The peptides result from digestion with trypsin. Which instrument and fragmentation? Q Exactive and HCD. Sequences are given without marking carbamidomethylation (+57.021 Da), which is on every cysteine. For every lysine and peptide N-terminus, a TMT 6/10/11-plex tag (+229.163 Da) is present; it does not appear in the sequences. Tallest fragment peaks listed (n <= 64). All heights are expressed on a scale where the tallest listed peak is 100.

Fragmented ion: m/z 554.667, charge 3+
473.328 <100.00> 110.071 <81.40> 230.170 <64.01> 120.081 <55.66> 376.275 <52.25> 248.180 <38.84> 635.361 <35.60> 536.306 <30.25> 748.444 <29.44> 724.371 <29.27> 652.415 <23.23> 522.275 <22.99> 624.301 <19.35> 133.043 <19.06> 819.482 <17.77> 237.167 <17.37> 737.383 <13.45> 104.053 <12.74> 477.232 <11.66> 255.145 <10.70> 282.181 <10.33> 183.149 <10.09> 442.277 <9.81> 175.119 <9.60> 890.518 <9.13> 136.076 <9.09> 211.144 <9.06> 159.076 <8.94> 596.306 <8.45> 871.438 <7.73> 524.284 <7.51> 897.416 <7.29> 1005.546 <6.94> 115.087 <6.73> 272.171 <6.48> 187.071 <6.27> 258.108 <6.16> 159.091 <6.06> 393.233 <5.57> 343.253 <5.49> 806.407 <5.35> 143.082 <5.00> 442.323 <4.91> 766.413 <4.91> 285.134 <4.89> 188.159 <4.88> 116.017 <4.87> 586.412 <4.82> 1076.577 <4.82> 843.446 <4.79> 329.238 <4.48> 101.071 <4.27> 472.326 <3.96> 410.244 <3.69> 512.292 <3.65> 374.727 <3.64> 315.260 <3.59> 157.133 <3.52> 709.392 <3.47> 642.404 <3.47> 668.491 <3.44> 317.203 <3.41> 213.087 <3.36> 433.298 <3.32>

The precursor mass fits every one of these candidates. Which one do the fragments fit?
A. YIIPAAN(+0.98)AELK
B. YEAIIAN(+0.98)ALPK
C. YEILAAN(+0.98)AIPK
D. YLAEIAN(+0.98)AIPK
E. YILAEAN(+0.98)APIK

C: YEILAAN(+0.98)AIPK. Matched b and y ions stand at 2 for A, 10 for B, 12 for C, 9 for D and 7 for E.

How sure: secure
Peak assignments: 136.076 = Y immonium, 230.170 = tag ion, 237.167 = y2++, 258.108 = int AAN(+0.98), 282.181 = int AIP, 376.275 = y1, 393.233 = b1, 473.328 = y2, 522.275 = b2, 586.412 = y3, 635.361 = b3, 748.444 = b4, 819.482 = b5, 890.518 = b6, 1005.546 = b7, 1076.577 = b8